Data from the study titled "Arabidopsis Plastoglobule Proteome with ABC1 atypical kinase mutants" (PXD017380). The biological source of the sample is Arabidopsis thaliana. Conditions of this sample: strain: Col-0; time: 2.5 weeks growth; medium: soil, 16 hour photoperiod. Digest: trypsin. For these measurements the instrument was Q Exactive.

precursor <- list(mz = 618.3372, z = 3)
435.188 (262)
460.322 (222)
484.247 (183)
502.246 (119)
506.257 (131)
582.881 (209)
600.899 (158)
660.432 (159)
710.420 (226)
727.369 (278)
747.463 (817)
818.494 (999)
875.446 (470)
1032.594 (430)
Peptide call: GYVDVSTVDVASSILISK (prob. 0.90)
Modified residues: none
Calculated mass: 1851.9830 Da
Precursor neutral mass: 1851.990 Da
Stretches of unproven order: G1-D4, V5-V8, D9-V10, S13-K18
Labelled peaks: y8 818.494, y7 747.463, y10 1032.594, b4 435.188, y6 660.432